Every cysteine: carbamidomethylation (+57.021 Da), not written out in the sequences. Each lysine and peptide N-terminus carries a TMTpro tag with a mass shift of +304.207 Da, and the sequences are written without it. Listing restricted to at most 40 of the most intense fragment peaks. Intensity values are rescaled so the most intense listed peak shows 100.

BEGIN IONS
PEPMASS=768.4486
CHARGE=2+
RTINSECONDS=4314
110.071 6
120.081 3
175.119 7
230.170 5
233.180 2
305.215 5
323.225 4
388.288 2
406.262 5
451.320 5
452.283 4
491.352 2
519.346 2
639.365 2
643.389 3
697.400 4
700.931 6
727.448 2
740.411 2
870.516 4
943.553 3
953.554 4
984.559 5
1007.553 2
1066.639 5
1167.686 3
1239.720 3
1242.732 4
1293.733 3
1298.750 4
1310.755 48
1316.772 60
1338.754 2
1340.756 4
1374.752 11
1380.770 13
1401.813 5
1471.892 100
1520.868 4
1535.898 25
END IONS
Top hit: TLM(ox)NLGGLAVAR 0.90
Monoisotopic mass: 1534.8826 Da | Precursor mass error: +0.0 ppm | Backbone bonds with an ion: 6 of 11 | Protein match: Transgelin-2 (Tagln2, Q5XFX0) | Taxon: Rattus norvegicus | Observed mass: 1534.883 Da | Stretches of unproven order: N4-L5, L8-A11
Peak identities:
mz,ion
175.119,y1
305.215,tag ion
406.262,b1
491.352,a2
519.346,b2
643.389,y7
870.516,y9
943.553,b7-CH4SO
953.554,y10-CH4SO
1007.553,b7
1066.639,y11-CH4SO
1535.898,prec

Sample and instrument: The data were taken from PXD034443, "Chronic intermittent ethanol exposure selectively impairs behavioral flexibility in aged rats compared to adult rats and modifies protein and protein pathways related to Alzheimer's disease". Taxon: Rattus norvegicus. Conditions of this sample: material: hippocampus; time: young adult (8 weeks old at start); tmt mix: ethanol gavage and water gavage rats; fraction: 12. The proteins underwent trypsin digestion. Source instrument: Q Exactive HF.